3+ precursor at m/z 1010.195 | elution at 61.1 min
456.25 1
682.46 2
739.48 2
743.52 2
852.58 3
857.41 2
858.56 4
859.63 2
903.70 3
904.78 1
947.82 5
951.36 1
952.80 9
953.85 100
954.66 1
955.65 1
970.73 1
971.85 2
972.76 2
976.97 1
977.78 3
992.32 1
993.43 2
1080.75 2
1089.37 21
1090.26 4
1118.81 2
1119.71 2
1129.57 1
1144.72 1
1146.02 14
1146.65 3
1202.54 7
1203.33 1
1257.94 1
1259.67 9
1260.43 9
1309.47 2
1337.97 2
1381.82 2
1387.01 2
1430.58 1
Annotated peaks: 739.48 b8 | 852.58 b9 | 903.70 y8 | 904.78 y8 M+1 | 952.80 y17++ | 953.85 y26+++ | 1089.37 y19++ | 1146.02 y20++ | 1202.54 y21++ | 1259.67 y11 or y22++ | 1309.47 y23++ | 1337.97 y24++
Best candidate: VAPSGVDLIC(cam)IPAFTDIQIDGEERTAIK
Certainty: 90%
Chemical formula: C133H218N34O44S | Bonds covered: 8 of 27 | Organism: Bacillus subtilis | Order taken from the database: V1-A2, P3-S4, V6-D7, C10-I11, P12-D20, G21-K28

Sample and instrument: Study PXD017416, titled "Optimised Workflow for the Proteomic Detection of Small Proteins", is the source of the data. Taxonomy: Bacillus subtilis subsp. subtilis str. 168. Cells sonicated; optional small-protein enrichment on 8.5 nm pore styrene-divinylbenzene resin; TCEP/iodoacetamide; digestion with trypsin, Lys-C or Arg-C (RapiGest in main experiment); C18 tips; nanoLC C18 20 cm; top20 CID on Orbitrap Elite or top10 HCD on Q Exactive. Recorded for this sample: strain: 168 trp+; material: cells (intracellular proteins); extract: Lys-C digest; method: LTQ Orbitrap Elite, CID. Peptides were generated by digestion with trypsin. The technique used to fragment the peptides was CID. MS2 resolution: low (0.5 m/z tolerance).